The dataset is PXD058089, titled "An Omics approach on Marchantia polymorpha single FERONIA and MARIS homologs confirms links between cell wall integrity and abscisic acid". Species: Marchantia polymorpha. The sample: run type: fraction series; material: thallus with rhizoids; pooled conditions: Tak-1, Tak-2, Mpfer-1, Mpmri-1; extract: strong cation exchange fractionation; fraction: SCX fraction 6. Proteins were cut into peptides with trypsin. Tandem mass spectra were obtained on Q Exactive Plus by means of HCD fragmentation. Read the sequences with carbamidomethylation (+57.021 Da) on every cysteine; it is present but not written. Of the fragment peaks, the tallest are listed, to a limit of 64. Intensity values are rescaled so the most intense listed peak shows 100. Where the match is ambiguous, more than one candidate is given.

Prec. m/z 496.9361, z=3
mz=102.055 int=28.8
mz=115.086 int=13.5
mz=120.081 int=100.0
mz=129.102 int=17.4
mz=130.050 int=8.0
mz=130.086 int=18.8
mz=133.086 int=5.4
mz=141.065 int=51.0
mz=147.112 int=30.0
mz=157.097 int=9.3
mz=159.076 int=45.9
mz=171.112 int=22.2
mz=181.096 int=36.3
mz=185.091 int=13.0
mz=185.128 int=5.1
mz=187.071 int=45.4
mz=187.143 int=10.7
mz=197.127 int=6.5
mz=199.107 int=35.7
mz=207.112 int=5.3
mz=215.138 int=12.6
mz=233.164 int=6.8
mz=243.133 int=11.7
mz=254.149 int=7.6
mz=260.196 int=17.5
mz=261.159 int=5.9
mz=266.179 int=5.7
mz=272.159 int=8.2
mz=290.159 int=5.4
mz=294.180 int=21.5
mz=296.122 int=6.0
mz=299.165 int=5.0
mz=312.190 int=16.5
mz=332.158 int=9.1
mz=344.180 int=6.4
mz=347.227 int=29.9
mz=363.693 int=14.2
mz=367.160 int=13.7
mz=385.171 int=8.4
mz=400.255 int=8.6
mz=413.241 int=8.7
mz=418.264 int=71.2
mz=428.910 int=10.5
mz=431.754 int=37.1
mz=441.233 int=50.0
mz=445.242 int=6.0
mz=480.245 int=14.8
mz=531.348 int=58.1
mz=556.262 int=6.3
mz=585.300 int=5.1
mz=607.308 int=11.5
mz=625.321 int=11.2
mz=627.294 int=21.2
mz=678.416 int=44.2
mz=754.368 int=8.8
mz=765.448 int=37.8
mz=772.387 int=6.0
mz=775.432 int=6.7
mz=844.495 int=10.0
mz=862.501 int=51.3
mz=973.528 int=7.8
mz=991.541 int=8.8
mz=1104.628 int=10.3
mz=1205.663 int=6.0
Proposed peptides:
1. ADPTLEPSFLASLK (0.99)
PTMs: none
Elemental formula: C68H109N15O22
Error: -0.5 ppm
Intensity explained: 86%
From protein: Peroxidase (AXG93_2956s1350, A0A176WD29)
Organism: Marchantia polymorpha
Observed mass: 1487.786 Da
What each peak is: imm(F) at 120.081, y(4)+ at 418.264, y(5)+ at 531.348, y(8)+ at 862.501, internal PTLE at 441.233, a(2)+ at 159.076, b(2)+ at 187.071, y(6)+ at 678.416, y(7)+ at 765.448, y(8)++ at 431.754, internal PT-H2O at 181.096, internal PT at 199.107, y(1)+ at 147.112, y(3)+ at 347.227, imm(E) at 102.055, internal PT-CO at 171.112, internal PTL-H2O at 294.180, b(6)+ at 627.294, y(1)-NH3+ at 130.086, y(2)+ at 260.196, y(1)-H2O+ at 129.102, internal PTL at 312.190, b(5)-H2O+ at 480.245, b(4)-H2O+ at 367.160, internal PS at 185.091, internal TL at 215.138, internal LE at 243.133, internal PTLEPS at 625.321, internal TL-CO at 187.143, y(10)+ at 1104.628, y(8)-H2O+ at 844.495, internal PS-CO at 157.097, internal PSF at 332.158, y(9)+ at 991.541, y(4)-H2O+ at 400.255, b(4)+ at 385.171, internal LAS at 272.159, y(9)-H2O+ at 973.528, internal LAS-H2O at 254.149, internal FL-CO at 233.164, internal TL-H2O at 197.127, internal TLE at 344.180, y(11)+ at 1205.663, internal PSFL at 445.242, internal FL at 261.159, y(5)++ at 266.179, internal LA at 185.128